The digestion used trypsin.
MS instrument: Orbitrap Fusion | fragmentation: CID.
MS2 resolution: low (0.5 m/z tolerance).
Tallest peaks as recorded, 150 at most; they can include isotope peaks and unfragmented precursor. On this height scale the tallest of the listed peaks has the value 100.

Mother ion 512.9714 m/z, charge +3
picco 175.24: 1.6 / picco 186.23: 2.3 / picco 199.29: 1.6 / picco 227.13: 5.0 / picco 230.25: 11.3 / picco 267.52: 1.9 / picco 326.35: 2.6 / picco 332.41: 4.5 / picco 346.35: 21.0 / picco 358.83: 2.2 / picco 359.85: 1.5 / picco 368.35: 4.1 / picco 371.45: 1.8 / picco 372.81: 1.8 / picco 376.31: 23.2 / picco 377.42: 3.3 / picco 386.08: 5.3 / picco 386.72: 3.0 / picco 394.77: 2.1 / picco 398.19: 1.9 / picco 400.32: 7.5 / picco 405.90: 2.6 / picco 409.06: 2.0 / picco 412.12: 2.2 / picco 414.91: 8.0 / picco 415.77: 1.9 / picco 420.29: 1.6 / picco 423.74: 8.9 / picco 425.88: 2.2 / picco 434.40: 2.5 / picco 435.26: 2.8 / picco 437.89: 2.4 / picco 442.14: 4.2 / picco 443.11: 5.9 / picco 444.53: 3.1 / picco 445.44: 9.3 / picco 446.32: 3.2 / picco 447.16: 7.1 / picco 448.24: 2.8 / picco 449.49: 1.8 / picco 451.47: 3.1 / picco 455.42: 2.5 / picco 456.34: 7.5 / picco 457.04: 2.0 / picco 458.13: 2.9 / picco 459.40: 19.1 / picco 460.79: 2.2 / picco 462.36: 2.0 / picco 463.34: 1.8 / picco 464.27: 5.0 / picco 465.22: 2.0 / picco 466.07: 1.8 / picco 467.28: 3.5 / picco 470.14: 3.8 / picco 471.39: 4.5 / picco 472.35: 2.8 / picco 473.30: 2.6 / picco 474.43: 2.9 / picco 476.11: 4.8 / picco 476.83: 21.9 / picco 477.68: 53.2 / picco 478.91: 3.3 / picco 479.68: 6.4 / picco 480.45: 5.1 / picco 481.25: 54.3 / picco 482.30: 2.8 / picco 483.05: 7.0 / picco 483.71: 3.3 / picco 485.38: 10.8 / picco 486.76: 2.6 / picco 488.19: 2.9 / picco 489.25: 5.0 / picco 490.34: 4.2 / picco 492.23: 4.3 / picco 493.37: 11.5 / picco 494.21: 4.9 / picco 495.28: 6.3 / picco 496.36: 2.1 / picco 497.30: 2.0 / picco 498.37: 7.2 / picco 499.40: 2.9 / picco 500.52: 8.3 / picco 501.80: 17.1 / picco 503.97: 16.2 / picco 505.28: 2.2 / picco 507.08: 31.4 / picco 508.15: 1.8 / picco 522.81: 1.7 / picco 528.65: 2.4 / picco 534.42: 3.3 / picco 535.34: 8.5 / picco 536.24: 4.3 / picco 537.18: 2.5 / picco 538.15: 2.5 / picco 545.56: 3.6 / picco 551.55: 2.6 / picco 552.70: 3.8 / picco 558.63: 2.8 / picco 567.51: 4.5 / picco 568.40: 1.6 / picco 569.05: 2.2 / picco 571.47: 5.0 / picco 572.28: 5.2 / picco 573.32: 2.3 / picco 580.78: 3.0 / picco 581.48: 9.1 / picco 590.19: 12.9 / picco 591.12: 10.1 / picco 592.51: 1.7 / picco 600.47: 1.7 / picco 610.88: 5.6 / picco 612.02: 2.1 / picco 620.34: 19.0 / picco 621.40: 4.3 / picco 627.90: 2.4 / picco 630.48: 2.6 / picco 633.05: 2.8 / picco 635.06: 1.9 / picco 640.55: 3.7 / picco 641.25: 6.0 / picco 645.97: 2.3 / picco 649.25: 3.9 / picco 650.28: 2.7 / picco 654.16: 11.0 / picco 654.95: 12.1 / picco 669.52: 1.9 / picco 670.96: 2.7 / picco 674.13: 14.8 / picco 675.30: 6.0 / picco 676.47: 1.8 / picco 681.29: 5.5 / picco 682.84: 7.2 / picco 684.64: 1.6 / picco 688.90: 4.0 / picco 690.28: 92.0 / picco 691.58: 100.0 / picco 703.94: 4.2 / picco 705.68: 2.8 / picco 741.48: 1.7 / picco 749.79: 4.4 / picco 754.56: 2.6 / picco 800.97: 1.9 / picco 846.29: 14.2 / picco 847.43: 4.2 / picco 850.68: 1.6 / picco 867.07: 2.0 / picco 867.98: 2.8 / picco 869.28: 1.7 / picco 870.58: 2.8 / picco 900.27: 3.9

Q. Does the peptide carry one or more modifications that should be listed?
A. Yes, as follows: a TMT 6/10/11-plex tag on the N-terminus and a TMT 6/10/11-plex tag on K9.

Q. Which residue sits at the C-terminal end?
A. K, that is, lysine.

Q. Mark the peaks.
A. y1 +K[+229.1629] 376.31, y3 +LM 620.34, y5 +PE 846.29, y5^2 423.74, y6^2 +R 501.80, b2 +[+229.1629]-SF 464.27, b3 +A 535.34, b4 +R 691.58, b4^2 346.35, b6^2 +PE 459.40, b8^2 +LM 581.48, y5-18^2 414.91, y1 iso1 377.42, b2 iso1 465.22, y3 iso1 621.40, y5 iso1 847.43

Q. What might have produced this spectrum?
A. [+229.1629]-SFARPELMK[+229.1629] 99%

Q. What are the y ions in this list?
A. y1, y3, y5 and y6.

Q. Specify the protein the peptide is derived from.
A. S1 RNA-binding domain-containing protein 1 (SRBD1, Q8N5C6), residues 475 to 483.

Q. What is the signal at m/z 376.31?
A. Peak at m/z 376.31, assigned y1: the last residue (K), charge 1+.

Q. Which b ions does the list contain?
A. b2, b3, b4, b6 and b8.